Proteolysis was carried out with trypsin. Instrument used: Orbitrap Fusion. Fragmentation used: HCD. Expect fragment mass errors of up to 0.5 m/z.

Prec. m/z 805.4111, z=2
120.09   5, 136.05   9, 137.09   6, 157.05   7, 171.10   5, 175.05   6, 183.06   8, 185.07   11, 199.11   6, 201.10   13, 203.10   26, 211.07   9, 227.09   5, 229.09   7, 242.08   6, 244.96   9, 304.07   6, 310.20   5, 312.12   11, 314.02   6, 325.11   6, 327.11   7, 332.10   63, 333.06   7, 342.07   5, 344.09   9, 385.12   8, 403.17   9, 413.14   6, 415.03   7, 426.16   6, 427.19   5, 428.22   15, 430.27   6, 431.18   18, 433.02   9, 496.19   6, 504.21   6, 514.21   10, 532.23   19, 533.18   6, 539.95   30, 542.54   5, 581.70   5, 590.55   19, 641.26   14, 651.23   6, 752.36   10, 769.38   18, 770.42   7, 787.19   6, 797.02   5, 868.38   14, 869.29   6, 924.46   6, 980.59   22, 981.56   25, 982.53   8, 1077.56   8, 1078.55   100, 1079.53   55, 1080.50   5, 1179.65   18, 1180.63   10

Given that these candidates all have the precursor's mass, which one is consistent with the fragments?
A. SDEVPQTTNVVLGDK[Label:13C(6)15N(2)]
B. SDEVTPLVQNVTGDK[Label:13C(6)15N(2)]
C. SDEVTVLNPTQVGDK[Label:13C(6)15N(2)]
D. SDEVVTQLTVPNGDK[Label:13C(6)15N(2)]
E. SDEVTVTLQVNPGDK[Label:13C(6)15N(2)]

(B)

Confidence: near certain, 99%
Interpreted peaks: y3 327.11, y4 428.22, y6 641.26, y7 769.38, y7^2 385.12, y8 868.38, y9 981.56, y10 1078.55, y10^2 539.95, y11 1179.65, y11^2 590.55, b2 203.10, b3 332.10, b4 431.18, b5 532.23, y3-17 310.20, y7-17 752.36, b2-18 185.07, b3-18 314.02, b4-18 413.14, b5-18 514.21, a2 175.05, a3 304.07, a4 403.17, a5 504.21, b5 iso1 533.18, y7 iso1 770.42, y8 iso1 869.29, y9 iso1 982.53, y10 iso1 1079.53, y11 iso1 1180.63